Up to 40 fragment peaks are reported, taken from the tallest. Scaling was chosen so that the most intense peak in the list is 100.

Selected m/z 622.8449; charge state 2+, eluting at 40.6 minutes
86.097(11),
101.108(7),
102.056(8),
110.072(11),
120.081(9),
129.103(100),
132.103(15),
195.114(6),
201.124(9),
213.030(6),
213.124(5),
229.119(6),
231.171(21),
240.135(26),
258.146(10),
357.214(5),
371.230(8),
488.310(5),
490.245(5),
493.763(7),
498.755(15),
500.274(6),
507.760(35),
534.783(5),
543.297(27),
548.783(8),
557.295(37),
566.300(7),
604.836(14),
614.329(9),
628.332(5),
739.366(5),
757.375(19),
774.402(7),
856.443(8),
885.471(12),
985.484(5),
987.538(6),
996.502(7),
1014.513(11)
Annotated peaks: 132.103 = y1 +L, 231.171 = y2 +V, 488.310 = y4 +KE, 987.538 = y8, 258.146 = b2 +KE, 371.230 = b3 +L, 500.274 = b4 +E, 628.332 = b5 +Q, 757.375 = b6 +E, 885.471 = b7 +K, 1014.513 = b8 +E, 507.760 = b8++, 557.295 = b9++ +V, 856.443 = y7-H2O, 240.135 = b2-H2O, 739.366 = b6-H2O, 996.502 = b8-H2O, 498.755 = b8-H2O++, 548.783 = b9-NH3++, 101.108 = a1, 614.329 = precursor-NH3++, 201.124 = internal EV-CO, 229.119 = internal EV, 357.214 = internal KEV, 86.097 = imm. L/I, 102.056 = imm. E
Call: KELEQEKEVL
P(correct): 99%
Also possible: none found
Elemental formula: C54H93N13O20
Precursor mass error: +7.4 ppm
Share of listed intensity explained: 59%
Protein: Suppressor APC domain-containing protein 2 (SAPCD2, Q86UD0)
Taxon: Homo sapiens
Order not fixed by the main ion series: K1-E2

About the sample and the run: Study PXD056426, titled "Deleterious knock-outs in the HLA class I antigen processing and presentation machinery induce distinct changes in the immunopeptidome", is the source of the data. The biological material was derived from Homo sapiens. Sample details: strain: HAP1; material: cultured cells; extract: HLA class I immunopeptides (W6/32 immunoprecipitation). The peptides went into the measurement without being digested by a protease. The spectra come from Q Exactive HF, and fragmentation was by HCD.